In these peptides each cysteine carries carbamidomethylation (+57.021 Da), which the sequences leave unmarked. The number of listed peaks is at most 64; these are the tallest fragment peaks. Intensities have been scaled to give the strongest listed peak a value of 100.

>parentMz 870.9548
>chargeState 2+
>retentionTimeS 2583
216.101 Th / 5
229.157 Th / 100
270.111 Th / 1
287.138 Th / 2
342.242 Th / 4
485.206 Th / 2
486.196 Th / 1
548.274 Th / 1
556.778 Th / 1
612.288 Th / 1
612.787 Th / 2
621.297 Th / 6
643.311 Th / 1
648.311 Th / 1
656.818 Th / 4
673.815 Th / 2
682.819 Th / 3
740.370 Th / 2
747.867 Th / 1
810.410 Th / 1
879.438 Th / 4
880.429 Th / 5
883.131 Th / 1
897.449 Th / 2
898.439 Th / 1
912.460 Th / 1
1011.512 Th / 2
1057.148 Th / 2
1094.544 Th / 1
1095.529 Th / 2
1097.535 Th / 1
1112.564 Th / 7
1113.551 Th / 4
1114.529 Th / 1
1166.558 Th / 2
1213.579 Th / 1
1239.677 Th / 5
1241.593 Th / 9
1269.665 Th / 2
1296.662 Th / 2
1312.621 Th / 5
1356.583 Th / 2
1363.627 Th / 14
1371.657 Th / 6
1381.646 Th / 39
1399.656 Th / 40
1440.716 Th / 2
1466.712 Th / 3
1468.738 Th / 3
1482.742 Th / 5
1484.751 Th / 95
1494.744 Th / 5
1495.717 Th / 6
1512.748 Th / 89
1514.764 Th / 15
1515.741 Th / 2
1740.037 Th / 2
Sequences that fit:
1. TNANTPDRLQ(deam)Q(deam)ASLPL	likely, 70%
2. TNAN(deam)TPDRLQQ(deam)ASLPL	long shot, 20%
Protein match: Chymotrypsinogen A (P00766)
Species: Bos taurus
Measured neutral mass: 1739.895 Da
Fragment assignments (best match): y2 = 229.16; a14 = 1484.75; b14 = 1512.75; b13 = 1399.66; b13-H2O = 1381.65; b11 = 1241.59; b11++ = 621.30; b14-NH3 = 1495.72; a13 = 1371.66; y11 = 1239.68; b2 = 216.10; b14-H2O = 1494.74; b12 = 1312.62; y3 = 342.24; b12++ = 656.82; b11-NH3++ = 612.79; b5-NH3 = 485.21; b3 = 287.14; b10-NH3 = 1095.53; internal PDRLQ(deam)Q(deam) = 740.37; b10++ = 556.78; b3-NH3 = 270.11; b12-NH3++ = 648.31; b11-H2O++ = 612.29; b10-H2O = 1094.54; b14-H2O++ = 747.87

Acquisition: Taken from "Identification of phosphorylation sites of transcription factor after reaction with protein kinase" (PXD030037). This sample is of Malus domestica origin. Sample details: extract: in-gel chymotrypsin digest. Proteolysis: chymotrypsin. Run on Q Exactive.